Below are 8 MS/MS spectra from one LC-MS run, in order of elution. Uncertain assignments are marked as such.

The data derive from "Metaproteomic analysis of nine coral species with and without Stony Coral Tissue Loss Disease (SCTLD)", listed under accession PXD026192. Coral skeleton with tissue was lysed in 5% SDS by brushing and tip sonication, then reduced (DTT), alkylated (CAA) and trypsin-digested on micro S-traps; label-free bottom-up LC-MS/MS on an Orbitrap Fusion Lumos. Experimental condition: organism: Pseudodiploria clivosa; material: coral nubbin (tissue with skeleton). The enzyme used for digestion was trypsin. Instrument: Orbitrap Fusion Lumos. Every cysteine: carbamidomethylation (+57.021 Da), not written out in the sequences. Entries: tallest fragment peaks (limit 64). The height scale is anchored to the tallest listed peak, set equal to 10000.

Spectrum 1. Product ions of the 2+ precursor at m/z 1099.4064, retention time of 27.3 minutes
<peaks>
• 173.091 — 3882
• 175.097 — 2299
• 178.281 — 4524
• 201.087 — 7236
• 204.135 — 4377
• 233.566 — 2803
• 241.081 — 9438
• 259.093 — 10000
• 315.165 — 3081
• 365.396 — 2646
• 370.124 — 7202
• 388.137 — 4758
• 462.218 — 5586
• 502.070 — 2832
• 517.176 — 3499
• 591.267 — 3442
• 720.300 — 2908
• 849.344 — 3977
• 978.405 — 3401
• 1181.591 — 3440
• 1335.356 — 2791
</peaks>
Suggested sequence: AEEEDEEEEEEEEEEEGK at M+1
Probability correct: 0.90
Could also be: none
Explained intensity: 77% | Order taken from the database: A1-E2, E3-E10, G17-K18
Fragment annotation:
<peaks>
• 173.091 — 3882 a(2)
• 175.097 — 2299 unknown
• 178.281 — 4524 unknown
• 201.087 — 7236 b(2)
• 204.135 — 4377 y(2)
• 233.566 — 2803 unknown
• 241.081 — 9438 internal EE-H2O
• 259.093 — 10000 internal EE
• 315.165 — 3081 y(3)-H2O
• 365.396 — 2646 unknown
• 370.124 — 7202 internal EEE-H2O
• 388.137 — 4758 internal EEE
• 462.218 — 5586 y(4)
• 502.070 — 2832 unknown
• 517.176 — 3499 internal EEEE
• 591.267 — 3442 y(5)
• 720.300 — 2908 y(6)
• 849.344 — 3977 y(7)
• 978.405 — 3401 y(8)
• 1181.591 — 3440 unknown
• 1335.356 — 2791 unknown
</peaks>

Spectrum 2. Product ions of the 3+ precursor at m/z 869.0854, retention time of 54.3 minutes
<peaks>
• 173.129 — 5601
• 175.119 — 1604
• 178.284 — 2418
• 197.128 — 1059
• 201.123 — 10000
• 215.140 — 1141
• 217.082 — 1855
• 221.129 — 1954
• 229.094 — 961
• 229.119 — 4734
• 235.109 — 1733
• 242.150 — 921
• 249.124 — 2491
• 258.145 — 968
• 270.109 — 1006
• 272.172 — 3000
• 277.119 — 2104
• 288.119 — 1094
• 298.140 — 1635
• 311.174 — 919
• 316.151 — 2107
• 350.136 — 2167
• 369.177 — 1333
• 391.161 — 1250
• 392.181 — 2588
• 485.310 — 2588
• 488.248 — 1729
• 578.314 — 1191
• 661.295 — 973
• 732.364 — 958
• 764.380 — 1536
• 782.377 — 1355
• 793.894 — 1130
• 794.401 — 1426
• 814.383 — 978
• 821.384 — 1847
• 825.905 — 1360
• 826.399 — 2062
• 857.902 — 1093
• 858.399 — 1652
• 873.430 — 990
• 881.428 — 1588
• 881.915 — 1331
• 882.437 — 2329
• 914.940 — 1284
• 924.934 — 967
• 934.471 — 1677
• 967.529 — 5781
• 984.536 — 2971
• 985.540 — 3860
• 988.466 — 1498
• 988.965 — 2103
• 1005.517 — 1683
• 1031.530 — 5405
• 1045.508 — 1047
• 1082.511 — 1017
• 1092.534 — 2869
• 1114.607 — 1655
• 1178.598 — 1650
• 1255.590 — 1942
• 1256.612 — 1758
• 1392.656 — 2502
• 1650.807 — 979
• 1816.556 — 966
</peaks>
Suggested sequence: DLYAN(deam)TVLSGGSTMYPGIADRM(ox)QK
Probability correct: 0.65
Could also be: DLYANTVLSGGSTMYPGIADRM(ox)QK at M+1, probability 0.25
The extra dalton could be deamidation or an isotope peak.
Fragment annotation (top candidate):
<peaks>
• 173.129 — 5601 unknown
• 175.119 — 1604 unknown
• 178.284 — 2418 unknown
• 197.128 — 1059 unknown
• 201.123 — 10000 a(2)
• 215.140 — 1141 unknown
• 217.082 — 1855 unknown
• 221.129 — 1954 unknown
• 229.094 — 961 unknown
• 229.119 — 4734 b(2)
• 235.109 — 1733 unknown
• 242.150 — 921 internal GIA
• 249.124 — 2491 unknown
• 258.145 — 968 y(2)-NH3
• 270.109 — 1006 internal AN(deam)T-H2O
• 272.172 — 3000 unknown
• 277.119 — 2104 unknown
• 288.119 — 1094 internal AN(deam)T
• 298.140 — 1635 internal N(deam)TV-H2O
• 311.174 — 919 unknown
• 316.151 — 2107 internal N(deam)TV
• 350.136 — 2167 internal YAN(deam)
• 369.177 — 1333 unknown
• 391.161 — 1250 unknown
• 392.181 — 2588 b(3)
• 485.310 — 2588 unknown
• 488.248 — 1729 unknown
• 578.314 — 1191 y(4)
• 661.295 — 973 b(6)-H2O
• 732.364 — 958 unknown
• 764.380 — 1536 y(6)
• 782.377 — 1355 unknown
• 793.894 — 1130 unknown
• 794.401 — 1426 unknown
• 814.383 — 978 y(15)^2
• 821.384 — 1847 unknown
• 825.905 — 1360 y(16)-CH4SO^2
• 826.399 — 2062 unknown
• 857.902 — 1093 y(16)^2
• 858.399 — 1652 y(16)^2 isotope
• 873.430 — 990 b(8)-H2O
• 881.428 — 1588 unknown
• 881.915 — 1331 unknown
• 882.437 — 2329 unknown
• 914.940 — 1284 unknown
• 924.934 — 967 unknown
• 934.471 — 1677 y(8)
• 967.529 — 5781 y(9)-CH4SO
• 984.536 — 2971 unknown
• 985.540 — 3860 unknown
• 988.466 — 1498 unknown
• 988.965 — 2103 unknown
• 1005.517 — 1683 unknown
• 1031.530 — 5405 y(9)
• 1045.508 — 1047 unknown
• 1082.511 — 1017 unknown
• 1092.534 — 2869 b(11)
• 1114.607 — 1655 unknown
• 1178.598 — 1650 unknown
• 1255.590 — 1942 unknown
• 1256.612 — 1758 unknown
• 1392.656 — 2502 unknown
• 1650.807 — 979 unknown
• 1816.556 — 966 unknown
</peaks>

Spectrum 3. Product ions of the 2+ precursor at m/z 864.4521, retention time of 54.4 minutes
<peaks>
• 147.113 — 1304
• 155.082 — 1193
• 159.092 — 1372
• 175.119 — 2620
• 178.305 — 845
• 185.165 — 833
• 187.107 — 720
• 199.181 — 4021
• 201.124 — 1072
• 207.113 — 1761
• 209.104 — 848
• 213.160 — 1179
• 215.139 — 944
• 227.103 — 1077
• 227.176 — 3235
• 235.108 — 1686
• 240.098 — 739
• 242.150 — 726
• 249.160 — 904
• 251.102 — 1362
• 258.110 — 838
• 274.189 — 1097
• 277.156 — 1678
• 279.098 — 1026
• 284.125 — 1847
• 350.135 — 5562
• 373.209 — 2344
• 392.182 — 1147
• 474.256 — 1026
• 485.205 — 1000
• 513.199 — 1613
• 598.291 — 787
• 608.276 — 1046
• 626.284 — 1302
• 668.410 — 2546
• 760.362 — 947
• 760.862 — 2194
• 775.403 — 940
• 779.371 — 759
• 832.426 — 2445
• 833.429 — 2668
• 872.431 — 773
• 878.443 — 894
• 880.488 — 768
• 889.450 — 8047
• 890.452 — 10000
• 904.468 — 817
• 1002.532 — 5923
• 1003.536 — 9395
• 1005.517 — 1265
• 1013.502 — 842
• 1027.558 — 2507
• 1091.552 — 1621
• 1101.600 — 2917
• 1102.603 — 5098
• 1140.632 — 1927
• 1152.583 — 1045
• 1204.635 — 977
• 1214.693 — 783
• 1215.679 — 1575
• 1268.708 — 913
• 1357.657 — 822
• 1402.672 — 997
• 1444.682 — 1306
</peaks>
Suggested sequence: SFDYLVIGGGSGGLASAR at M+1
Probability correct: 0.90
Could also be: none
Explained intensity: 55% | Order taken from the database: S1-F2, G10-A17
Fragment annotation:
<peaks>
• 147.113 — 1304 unknown
• 155.082 — 1193 unknown
• 159.092 — 1372 unknown
• 175.119 — 2620 y(1)
• 178.305 — 845 unknown
• 185.165 — 833 unknown
• 187.107 — 720 unknown
• 199.181 — 4021 unknown
• 201.124 — 1072 unknown
• 207.113 — 1761 a(2)
• 209.104 — 848 unknown
• 213.160 — 1179 unknown
• 215.139 — 944 unknown
• 227.103 — 1077 unknown
• 227.176 — 3235 unknown
• 235.108 — 1686 b(2)
• 240.098 — 739 unknown
• 242.150 — 726 internal GLA
• 249.160 — 904 unknown
• 251.102 — 1362 unknown
• 258.110 — 838 unknown
• 274.189 — 1097 unknown
• 277.156 — 1678 unknown
• 279.098 — 1026 unknown
• 284.125 — 1847 unknown
• 350.135 — 5562 b(3)
• 373.209 — 2344 unknown
• 392.182 — 1147 internal DYL
• 474.256 — 1026 unknown
• 485.205 — 1000 a(4)
• 513.199 — 1613 b(4)
• 598.291 — 787 a(5)
• 608.276 — 1046 b(5)-H2O
• 626.284 — 1302 b(5)
• 668.410 — 2546 unknown
• 760.362 — 947 unknown
• 760.862 — 2194 unknown
• 775.403 — 940 y(9)
• 779.371 — 759 unknown
• 832.426 — 2445 y(10)
• 833.429 — 2668 y(10) isotope
• 872.431 — 773 y(11)-NH3
• 878.443 — 894 unknown
• 880.488 — 768 unknown
• 889.450 — 8047 y(11)
• 890.452 — 10000 y(11) isotope
• 904.468 — 817 unknown
• 1002.532 — 5923 y(12)
• 1003.536 — 9395 y(12) isotope
• 1005.517 — 1265 unknown
• 1013.502 — 842 unknown
• 1027.558 — 2507 unknown
• 1091.552 — 1621 unknown
• 1101.600 — 2917 y(13)
• 1102.603 — 5098 y(13) isotope
• 1140.632 — 1927 unknown
• 1152.583 — 1045 unknown
• 1204.635 — 977 unknown
• 1214.693 — 783 y(14)
• 1215.679 — 1575 unknown
• 1268.708 — 913 unknown
• 1357.657 — 822 unknown
• 1402.672 — 997 unknown
• 1444.682 — 1306 unknown
</peaks>

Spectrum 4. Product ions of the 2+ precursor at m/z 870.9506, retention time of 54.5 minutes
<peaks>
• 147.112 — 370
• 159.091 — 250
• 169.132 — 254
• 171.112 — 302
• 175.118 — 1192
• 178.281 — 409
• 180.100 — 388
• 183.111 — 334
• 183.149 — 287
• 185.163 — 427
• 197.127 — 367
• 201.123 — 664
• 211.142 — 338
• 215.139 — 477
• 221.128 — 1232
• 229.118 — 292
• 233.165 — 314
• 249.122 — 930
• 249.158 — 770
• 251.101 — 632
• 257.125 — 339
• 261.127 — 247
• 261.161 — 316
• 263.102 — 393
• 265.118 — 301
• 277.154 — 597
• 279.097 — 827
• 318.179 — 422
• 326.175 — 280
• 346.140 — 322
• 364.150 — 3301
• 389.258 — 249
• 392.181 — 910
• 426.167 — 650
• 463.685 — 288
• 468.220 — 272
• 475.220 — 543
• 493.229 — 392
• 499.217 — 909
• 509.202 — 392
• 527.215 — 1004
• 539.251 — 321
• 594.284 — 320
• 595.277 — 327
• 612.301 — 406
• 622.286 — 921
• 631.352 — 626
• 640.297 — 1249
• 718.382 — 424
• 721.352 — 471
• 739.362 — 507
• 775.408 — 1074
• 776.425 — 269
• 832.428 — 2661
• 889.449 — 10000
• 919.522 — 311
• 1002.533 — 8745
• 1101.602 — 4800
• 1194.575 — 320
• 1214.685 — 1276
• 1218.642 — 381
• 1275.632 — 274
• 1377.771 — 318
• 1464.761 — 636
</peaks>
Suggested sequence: no confident match

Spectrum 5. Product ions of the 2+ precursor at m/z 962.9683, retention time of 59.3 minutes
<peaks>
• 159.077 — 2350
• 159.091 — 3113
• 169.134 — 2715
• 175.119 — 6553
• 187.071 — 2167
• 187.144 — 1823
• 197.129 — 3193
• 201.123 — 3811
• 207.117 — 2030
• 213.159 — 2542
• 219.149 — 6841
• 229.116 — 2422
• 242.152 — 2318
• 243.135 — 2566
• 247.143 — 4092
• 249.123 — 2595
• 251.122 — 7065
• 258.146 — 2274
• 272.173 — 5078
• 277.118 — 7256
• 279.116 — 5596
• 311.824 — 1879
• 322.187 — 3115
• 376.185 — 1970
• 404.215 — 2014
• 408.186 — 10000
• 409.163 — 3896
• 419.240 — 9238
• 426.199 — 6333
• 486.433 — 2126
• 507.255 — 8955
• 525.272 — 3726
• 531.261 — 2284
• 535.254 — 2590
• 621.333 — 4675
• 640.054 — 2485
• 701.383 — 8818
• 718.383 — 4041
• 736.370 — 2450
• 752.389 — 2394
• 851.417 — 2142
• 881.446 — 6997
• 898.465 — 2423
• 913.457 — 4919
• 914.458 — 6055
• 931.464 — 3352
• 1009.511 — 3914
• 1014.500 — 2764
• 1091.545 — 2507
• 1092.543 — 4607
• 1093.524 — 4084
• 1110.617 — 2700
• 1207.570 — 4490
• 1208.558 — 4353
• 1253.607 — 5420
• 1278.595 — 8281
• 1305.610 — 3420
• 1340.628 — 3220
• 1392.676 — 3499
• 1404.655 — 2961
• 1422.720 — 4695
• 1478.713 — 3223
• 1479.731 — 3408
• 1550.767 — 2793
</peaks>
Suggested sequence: VFEASLADLQN(deam)DEVAFR
Probability correct: 0.95
Could also be: VFEASLADLQ(deam)NDEVAFR, probability 0.05
These differ only in where the modification sits.
Explained intensity: 21% | Order taken from the database: V1-F2, S5-L6, L9-N11, E13-A15
Fragment annotation (top candidate):
<peaks>
• 159.077 — 2350 unknown
• 159.091 — 3113 unknown
• 169.134 — 2715 unknown
• 175.119 — 6553 y(1)
• 187.071 — 2167 unknown
• 187.144 — 1823 unknown
• 197.129 — 3193 unknown
• 201.123 — 3811 unknown
• 207.117 — 2030 unknown
• 213.159 — 2542 unknown
• 219.149 — 6841 a(2)
• 229.116 — 2422 unknown
• 242.152 — 2318 unknown
• 243.135 — 2566 unknown
• 247.143 — 4092 b(2)
• 249.123 — 2595 unknown
• 251.122 — 7065 unknown
• 258.146 — 2274 unknown
• 272.173 — 5078 unknown
• 277.118 — 7256 unknown
• 279.116 — 5596 unknown
• 311.824 — 1879 unknown
• 322.187 — 3115 y(2)
• 376.185 — 1970 b(3)
• 404.215 — 2014 unknown
• 408.186 — 10000 unknown
• 409.163 — 3896 unknown
• 419.240 — 9238 unknown
• 426.199 — 6333 unknown
• 486.433 — 2126 unknown
• 507.255 — 8955 unknown
• 525.272 — 3726 unknown
• 531.261 — 2284 unknown
• 535.254 — 2590 unknown
• 621.333 — 4675 y(5)
• 640.054 — 2485 unknown
• 701.383 — 8818 unknown
• 718.383 — 4041 b(7)
• 736.370 — 2450 y(6)
• 752.389 — 2394 unknown
• 851.417 — 2142 unknown
• 881.446 — 6997 unknown
• 898.465 — 2423 unknown
• 913.457 — 4919 unknown
• 914.458 — 6055 unknown
• 931.464 — 3352 unknown
• 1009.511 — 3914 unknown
• 1014.500 — 2764 unknown
• 1091.545 — 2507 unknown
• 1092.543 — 4607 y(9)
• 1093.524 — 4084 unknown
• 1110.617 — 2700 unknown
• 1207.570 — 4490 y(10)
• 1208.558 — 4353 unknown
• 1253.607 — 5420 unknown
• 1278.595 — 8281 y(11)
• 1305.610 — 3420 unknown
• 1340.628 — 3220 unknown
• 1392.676 — 3499 unknown
• 1404.655 — 2961 unknown
• 1422.720 — 4695 unknown
• 1478.713 — 3223 y(13)
• 1479.731 — 3408 unknown
• 1550.767 — 2793 unknown
</peaks>

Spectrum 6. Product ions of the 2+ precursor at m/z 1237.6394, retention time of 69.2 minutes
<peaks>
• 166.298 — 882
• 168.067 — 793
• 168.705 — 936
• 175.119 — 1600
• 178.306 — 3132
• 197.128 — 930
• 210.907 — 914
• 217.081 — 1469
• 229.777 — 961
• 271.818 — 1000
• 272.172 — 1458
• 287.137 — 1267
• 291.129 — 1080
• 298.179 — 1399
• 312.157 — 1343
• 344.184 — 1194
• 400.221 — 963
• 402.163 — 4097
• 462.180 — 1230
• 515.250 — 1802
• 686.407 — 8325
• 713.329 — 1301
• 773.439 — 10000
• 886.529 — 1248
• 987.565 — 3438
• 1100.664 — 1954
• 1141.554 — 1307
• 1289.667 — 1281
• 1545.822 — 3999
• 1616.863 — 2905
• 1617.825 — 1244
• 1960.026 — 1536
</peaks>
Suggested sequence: N(deam)TGQITELAGCDLLTISPSLLEK
Probability correct: 0.85
Could also be: none
Explained intensity: 68% | Order taken from the database: N1-T2, G3-Q4, T6-L8, G10-L13, P18-K23
Fragment annotation:
<peaks>
• 166.298 — 882 unknown
• 168.067 — 793 unknown
• 168.705 — 936 unknown
• 175.119 — 1600 unknown
• 178.306 — 3132 unknown
• 197.128 — 930 unknown
• 210.907 — 914 unknown
• 217.081 — 1469 b(2)
• 229.777 — 961 unknown
• 271.818 — 1000 unknown
• 272.172 — 1458 unknown
• 287.137 — 1267 internal TGQ
• 291.129 — 1080 unknown
• 298.179 — 1399 internal ISP
• 312.157 — 1343 unknown
• 344.184 — 1194 internal ITE
• 400.221 — 963 internal TGQI
• 402.163 — 4097 b(4)
• 462.180 — 1230 unknown
• 515.250 — 1802 b(5)
• 686.407 — 8325 y(6)
• 713.329 — 1301 unknown
• 773.439 — 10000 y(7)
• 886.529 — 1248 y(8)
• 987.565 — 3438 y(9)
• 1100.664 — 1954 y(10)
• 1141.554 — 1307 unknown
• 1289.667 — 1281 unknown
• 1545.822 — 3999 y(14)
• 1616.863 — 2905 y(15)
• 1617.825 — 1244 unknown
• 1960.026 — 1536 y(18)
</peaks>

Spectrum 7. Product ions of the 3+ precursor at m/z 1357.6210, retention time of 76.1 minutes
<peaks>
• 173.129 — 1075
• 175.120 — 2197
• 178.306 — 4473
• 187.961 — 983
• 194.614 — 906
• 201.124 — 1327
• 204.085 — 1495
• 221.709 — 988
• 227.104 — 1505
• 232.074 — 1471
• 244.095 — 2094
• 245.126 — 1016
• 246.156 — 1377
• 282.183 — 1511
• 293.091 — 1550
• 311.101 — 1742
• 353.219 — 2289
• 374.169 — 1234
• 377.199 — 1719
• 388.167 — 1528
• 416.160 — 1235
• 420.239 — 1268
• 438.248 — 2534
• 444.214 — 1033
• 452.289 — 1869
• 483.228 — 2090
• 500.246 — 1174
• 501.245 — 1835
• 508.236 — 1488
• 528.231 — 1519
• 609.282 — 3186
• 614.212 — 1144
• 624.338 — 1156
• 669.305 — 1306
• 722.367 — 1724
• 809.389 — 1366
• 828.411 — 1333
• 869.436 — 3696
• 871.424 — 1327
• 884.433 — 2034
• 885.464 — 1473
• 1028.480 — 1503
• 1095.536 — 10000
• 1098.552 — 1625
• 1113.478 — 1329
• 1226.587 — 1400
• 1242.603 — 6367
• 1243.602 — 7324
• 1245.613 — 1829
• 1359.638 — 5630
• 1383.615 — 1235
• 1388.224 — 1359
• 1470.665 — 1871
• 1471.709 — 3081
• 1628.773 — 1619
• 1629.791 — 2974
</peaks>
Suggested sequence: SLGQNPTEAELQNMIN(deam)EVDADGN(deam)GTIDFPEFLTMMAR
Probability correct: 0.35
Could also be: SLGQNPTEAELQN(deam)MINEVDADGN(deam)GTIDFPEFLTMMAR, probability 0.35; SLGQNPTEAELQN(deam)MIN(deam)EVDADGNGTIDFPEFLTMMAR, probability 0.05
These differ only in where the modification sits.
Fragment annotation (top candidate):
<peaks>
• 173.129 — 1075 a(2)
• 175.120 — 2197 y(1)
• 178.306 — 4473 unknown
• 187.961 — 983 unknown
• 194.614 — 906 unknown
• 201.124 — 1327 b(2)
• 204.085 — 1495 unknown
• 221.709 — 988 unknown
• 227.104 — 1505 unknown
• 232.074 — 1471 unknown
• 244.095 — 2094 internal ADG
• 245.126 — 1016 unknown
• 246.156 — 1377 y(2)
• 282.183 — 1511 unknown
• 293.091 — 1550 unknown
• 311.101 — 1742 unknown
• 353.219 — 2289 unknown
• 374.169 — 1234 internal FPE
• 377.199 — 1719 y(3)
• 388.167 — 1528 unknown
• 416.160 — 1235 unknown
• 420.239 — 1268 unknown
• 438.248 — 2534 unknown
• 444.214 — 1033 unknown
• 452.289 — 1869 unknown
• 483.228 — 2090 b(5)-NH3
• 500.246 — 1174 b(5)
• 501.245 — 1835 unknown
• 508.236 — 1488 y(4)
• 528.231 — 1519 internal PTEAE
• 609.282 — 3186 y(5)
• 614.212 — 1144 unknown
• 624.338 — 1156 unknown
• 669.305 — 1306 unknown
• 722.367 — 1724 y(6)
• 809.389 — 1366 b(8)-H2O
• 828.411 — 1333 unknown
• 869.436 — 3696 y(7)
• 871.424 — 1327 unknown
• 884.433 — 2034 unknown
• 885.464 — 1473 unknown
• 1028.480 — 1503 unknown
• 1095.536 — 10000 y(9)
• 1098.552 — 1625 unknown
• 1113.478 — 1329 unknown
• 1226.587 — 1400 unknown
• 1242.603 — 6367 y(10)
• 1243.602 — 7324 y(10) isotope
• 1245.613 — 1829 unknown
• 1359.638 — 5630 unknown
• 1383.615 — 1235 unknown
• 1388.224 — 1359 unknown
• 1470.665 — 1871 unknown
• 1471.709 — 3081 unknown
• 1628.773 — 1619 y(14)
• 1629.791 — 2974 unknown
</peaks>

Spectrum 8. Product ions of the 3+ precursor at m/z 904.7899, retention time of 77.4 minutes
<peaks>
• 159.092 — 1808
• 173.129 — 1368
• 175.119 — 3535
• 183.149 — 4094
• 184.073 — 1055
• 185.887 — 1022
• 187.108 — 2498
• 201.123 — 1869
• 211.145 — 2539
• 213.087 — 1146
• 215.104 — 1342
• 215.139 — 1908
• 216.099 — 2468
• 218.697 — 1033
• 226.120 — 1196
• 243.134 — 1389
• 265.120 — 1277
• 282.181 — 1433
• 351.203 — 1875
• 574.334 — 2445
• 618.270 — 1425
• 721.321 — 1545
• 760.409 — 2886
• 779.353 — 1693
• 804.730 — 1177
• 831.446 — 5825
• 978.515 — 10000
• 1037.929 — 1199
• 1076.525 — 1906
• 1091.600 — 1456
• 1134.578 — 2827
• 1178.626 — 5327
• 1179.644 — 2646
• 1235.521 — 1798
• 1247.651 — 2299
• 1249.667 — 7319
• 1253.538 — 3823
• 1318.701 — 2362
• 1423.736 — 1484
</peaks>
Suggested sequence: EYQKGNETSTNPIASIFAWTQGLR at M+1
Probability correct: 0.40
Could also be: EYQKGN(deam)ETSTNPIASIFAWTQGLR, probability 0.35; EYQKGNETSTN(deam)PIASIFAWTQGLR, probability 0.10; EYQ(deam)KGNETSTNPIASIFAWTQGLR, probability 0.05
The extra dalton could be deamidation or an isotope peak.
Fragment annotation (top candidate):
<peaks>
• 159.092 — 1808 imm(W)
• 173.129 — 1368 internal SI-CO
• 175.119 — 3535 y(1)
• 183.149 — 4094 internal PI-CO
• 184.073 — 1055 unknown
• 185.887 — 1022 unknown
• 187.108 — 2498 unknown
• 201.123 — 1869 internal SI
• 211.145 — 2539 internal PI
• 213.087 — 1146 unknown
• 215.104 — 1342 unknown
• 215.139 — 1908 unknown
• 216.099 — 2468 internal TN
• 218.697 — 1033 unknown
• 226.120 — 1196 unknown
• 243.134 — 1389 unknown
• 265.120 — 1277 a(2)
• 282.181 — 1433 internal PIA
• 351.203 — 1875 unknown
• 574.334 — 2445 y(5)
• 618.270 — 1425 unknown
• 721.321 — 1545 unknown
• 760.409 — 2886 y(6)
• 779.353 — 1693 unknown
• 804.730 — 1177 unknown
• 831.446 — 5825 y(7)
• 978.515 — 10000 y(8)
• 1037.929 — 1199 unknown
• 1076.525 — 1906 unknown
• 1091.600 — 1456 y(9)
• 1134.578 — 2827 unknown
• 1178.626 — 5327 y(10)
• 1179.644 — 2646 unknown
• 1235.521 — 1798 b(11)-NH3
• 1247.651 — 2299 unknown
• 1249.667 — 7319 y(11)
• 1253.538 — 3823 unknown
• 1318.701 — 2362 unknown
• 1423.736 — 1484 unknown
</peaks>